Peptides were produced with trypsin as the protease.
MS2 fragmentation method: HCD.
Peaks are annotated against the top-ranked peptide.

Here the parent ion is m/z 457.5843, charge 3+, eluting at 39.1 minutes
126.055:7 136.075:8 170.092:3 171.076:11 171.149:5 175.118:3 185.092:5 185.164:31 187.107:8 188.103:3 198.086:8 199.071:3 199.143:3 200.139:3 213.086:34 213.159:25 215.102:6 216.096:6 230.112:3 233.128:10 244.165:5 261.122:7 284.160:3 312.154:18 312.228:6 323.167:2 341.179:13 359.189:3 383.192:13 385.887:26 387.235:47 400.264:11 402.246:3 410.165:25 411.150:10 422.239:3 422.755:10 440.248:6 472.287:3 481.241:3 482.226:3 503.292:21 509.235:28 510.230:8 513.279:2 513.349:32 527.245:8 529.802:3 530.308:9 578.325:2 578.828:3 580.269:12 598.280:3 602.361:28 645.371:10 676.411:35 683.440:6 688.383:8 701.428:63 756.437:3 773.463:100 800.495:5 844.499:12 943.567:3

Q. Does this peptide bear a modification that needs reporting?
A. No reportable modification.

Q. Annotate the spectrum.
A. y2 +PK (244.165) | y3 +R (400.264) | y4 +L (513.349) | y5 +Y (676.411) | y6 +P (773.463) | y6^2 (387.235) | y7 +A (844.499) | y7^2 (422.755) | y8 +V (943.567) | y8^2 (472.287) | y9^2 +D (529.802) | y10^2 +P (578.325) | y10^3 (385.887) | b2 +QS (216.096) | b5 +PDV (527.245) | b6 +A (598.280) | y6-NH3 (756.437) | b2-H2O (198.086) | b2-NH3 (199.071) | b4-H2O (410.165) | b4-NH3 (411.150) | b5-H2O (509.235) | b6-H2O (580.269) | a2 (188.103) | internal SP (185.092) | internal DV-CO (187.107) | internal PD (213.086) | internal DV (215.102) | internal PY-CO (233.128) | internal PY (261.122) | internal PDV (312.154) | internal PDVA (383.192) | internal PYLR (530.308) | Imm-Y (136.075) | y10^2 iso1 (578.828)

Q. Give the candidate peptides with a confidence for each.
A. {"QSPDVAPYLRPK": 0.99}